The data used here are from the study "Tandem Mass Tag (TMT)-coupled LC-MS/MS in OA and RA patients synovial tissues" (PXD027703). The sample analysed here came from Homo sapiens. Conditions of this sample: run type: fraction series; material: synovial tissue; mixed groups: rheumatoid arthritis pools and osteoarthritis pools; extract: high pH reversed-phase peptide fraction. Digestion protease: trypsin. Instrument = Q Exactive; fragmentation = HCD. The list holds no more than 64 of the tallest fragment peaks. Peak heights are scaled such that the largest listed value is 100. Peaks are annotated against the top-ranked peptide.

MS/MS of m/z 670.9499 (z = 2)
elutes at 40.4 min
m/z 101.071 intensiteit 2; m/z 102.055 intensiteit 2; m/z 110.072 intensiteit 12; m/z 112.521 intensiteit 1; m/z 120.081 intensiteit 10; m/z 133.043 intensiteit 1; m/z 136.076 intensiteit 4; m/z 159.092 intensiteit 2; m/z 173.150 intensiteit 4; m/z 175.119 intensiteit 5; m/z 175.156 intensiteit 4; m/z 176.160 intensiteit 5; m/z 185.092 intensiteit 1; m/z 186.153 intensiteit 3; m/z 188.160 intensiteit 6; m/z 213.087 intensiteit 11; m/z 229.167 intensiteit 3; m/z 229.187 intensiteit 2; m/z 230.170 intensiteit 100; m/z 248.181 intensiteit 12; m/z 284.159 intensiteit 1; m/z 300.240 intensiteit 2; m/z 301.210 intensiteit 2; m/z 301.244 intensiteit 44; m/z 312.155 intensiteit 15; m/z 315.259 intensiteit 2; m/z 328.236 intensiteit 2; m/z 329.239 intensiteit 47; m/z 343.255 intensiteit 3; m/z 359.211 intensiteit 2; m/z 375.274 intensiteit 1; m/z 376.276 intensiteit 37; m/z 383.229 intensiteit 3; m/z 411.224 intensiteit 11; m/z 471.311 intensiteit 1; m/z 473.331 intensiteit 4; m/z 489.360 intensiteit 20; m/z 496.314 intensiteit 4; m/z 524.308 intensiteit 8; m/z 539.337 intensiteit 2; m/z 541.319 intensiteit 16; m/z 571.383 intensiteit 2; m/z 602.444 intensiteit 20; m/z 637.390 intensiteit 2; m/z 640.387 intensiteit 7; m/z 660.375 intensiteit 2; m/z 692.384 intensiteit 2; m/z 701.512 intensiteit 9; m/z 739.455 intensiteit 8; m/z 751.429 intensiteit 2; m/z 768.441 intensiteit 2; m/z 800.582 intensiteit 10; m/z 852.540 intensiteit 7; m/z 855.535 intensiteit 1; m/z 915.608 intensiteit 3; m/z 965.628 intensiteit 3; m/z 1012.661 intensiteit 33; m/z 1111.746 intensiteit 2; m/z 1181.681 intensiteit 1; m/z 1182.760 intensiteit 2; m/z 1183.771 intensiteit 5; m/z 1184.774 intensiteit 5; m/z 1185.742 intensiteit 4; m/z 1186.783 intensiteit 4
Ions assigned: 185.092 (int. PD-CO) | 213.087 (int. PD) | 230.170 (whole tag) | 301.244 (a1) | 312.155 (int. PDV) | 329.239 (b1) | 376.276 (y1) | 411.224 (int. PDVV) | 489.360 (y2) | 524.308 (int. PDVVL) | 541.319 (b3) | 602.444 (y3) | 637.390 (int. PDVVLI) | 640.387 (b4) | 701.512 (y4) | 739.455 (b5) | 800.582 (y5) | 852.540 (b6) | 915.608 (y6) | 965.628 (b7) | 1012.661 (y7)
Leading candidate: [TMT6plex]-VPDVVLIK[TMT6plex]
Chance of being right: 99%
Modified residues: a TMT 6/10/11-plex tag on the N-terminus and a TMT 6/10/11-plex tag on K8; Chemical formula: C58[13C]8H115N11[15N]2O15; Calculated monoisotopic mass: 1339.8845 Da; Share of listed intensity explained: 75%; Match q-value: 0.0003; Neutral mass: 1339.885 Da; Order not shown by the fragments: none